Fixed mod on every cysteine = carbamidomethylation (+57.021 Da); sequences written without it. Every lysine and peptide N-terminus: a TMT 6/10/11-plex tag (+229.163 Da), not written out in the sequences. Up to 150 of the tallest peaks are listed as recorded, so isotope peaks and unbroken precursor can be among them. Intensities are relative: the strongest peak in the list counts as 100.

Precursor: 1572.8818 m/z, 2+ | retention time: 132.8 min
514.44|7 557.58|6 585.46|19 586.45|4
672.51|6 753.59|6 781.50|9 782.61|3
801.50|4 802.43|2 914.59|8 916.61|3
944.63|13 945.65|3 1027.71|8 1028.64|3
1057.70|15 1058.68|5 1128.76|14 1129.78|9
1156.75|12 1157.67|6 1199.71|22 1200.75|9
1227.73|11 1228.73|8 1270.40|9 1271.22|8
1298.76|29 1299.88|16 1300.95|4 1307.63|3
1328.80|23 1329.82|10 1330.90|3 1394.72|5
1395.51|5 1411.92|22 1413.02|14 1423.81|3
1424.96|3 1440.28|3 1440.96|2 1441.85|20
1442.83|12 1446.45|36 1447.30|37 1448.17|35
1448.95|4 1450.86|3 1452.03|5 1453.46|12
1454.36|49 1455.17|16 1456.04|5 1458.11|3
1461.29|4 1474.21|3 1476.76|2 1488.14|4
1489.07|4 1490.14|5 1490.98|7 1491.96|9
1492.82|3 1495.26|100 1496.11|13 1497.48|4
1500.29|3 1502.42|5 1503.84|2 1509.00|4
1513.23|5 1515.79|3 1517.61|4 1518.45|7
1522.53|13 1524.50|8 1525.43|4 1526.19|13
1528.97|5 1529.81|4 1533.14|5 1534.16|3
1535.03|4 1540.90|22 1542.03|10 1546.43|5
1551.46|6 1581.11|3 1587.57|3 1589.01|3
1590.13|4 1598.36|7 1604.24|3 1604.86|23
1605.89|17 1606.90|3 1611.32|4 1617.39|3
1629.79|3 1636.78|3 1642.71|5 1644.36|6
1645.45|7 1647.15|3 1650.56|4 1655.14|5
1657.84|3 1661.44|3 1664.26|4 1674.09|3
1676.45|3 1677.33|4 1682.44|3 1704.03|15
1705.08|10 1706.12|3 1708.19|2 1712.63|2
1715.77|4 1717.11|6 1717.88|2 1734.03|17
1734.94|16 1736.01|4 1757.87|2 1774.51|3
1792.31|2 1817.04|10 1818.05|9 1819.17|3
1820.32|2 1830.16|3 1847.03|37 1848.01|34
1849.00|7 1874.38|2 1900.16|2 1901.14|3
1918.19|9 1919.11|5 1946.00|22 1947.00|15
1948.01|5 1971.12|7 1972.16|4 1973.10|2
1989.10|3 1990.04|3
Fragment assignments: 672.51 is y7+; 801.50 is y8+; 914.59 is y9+; 1027.71 is y10+; 1156.75 is y11+; 1227.73 is y12+; 1328.80 is y13+; 1441.85 is y14+; 1604.86 is y15+; 1734.03 is y16+; 1847.03 is y17+; 1946.00 is y18+; 514.44 is b4+; 585.46 is b5+; 781.50 is b7+; 944.63 is b8+; 1057.70 is b9+; 1128.76 is b10+; 1199.71 is b11+; 1298.76 is b12+; 1411.92 is b13+; 1540.90 is b14+; 1704.03 is b15+; 1817.04 is b16+; 1918.19 is b17+; 1989.10 is b18+; 1423.81 is y14-H2O+; 1900.16 is b17-H2O+; 1971.12 is b18-H2O+; 753.59 is a7+; 916.61 is a8+; 586.45 is b5+ isotope; 782.61 is b7+ isotope; 802.43 is y8+ isotope; 945.65 is b8+ isotope; 1028.64 is y10+ isotope; 1058.68 is b9+ isotope; 1129.78 is b10+ isotope; 1157.67 is y11+ isotope; 1200.75 is b11+ isotope; 1228.73 is y12+ isotope; 1299.88 is b12+ isotope; 1329.82 is y13+ isotope; 1413.02 is b13+ isotope; 1424.96 is y14-H2O+ isotope; 1442.83 is y14+ isotope; 1542.03 is b14+ isotope; 1605.89 is y15+ isotope; 1705.08 is b15+ isotope; 1734.94 is y16+ isotope; 1818.05 is b16+ isotope; 1848.01 is y17+ isotope; 1901.14 is b17-H2O+ isotope; 1919.11 is b17+ isotope; 1947.00 is y18+ isotope; 1972.16 is b18-H2O+ isotope; 1990.04 is b18+ isotope
Best candidate: VGAGAPVYLAAVLEYLTAEILELAGNAAR
Match confidence: confident
Formula: C141[13C]4H235N34[15N]O42 | Error: +1.8 ppm | Intensity explained: 50% | Neutral mass: 3143.749 Da | Stretches of unproven order: V1-G4, P6-V7, L23-R29

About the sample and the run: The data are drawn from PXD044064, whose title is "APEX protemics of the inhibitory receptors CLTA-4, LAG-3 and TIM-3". Material from Mus musculus was analysed. The study asks whether T cell inhibitory receptors (CTLA-4, LAG3, TIM3) reside in distinct intracellular vesicle populations. APEX2 proximity labelling of the vesicular lumen was performed in primary mouse CD8+ cytotoxic T cells expressing APEX2/GFP-tagged receptors, with biotinylated proteins enriched and quantified by TMT 6-plex against negative controls. Recorded for this sample: strain: CL4 TCR transgenic BALB/c; material: CD8+ cytotoxic T cells; medium: IL-2 medium; extract: streptavidin pull-down of APEX2 biotinylated proteins. The digest was prepared with trypsin. Instrument used: Orbitrap Fusion. Fragmentation used: CID. Fragment tolerance: 0.5 m/z.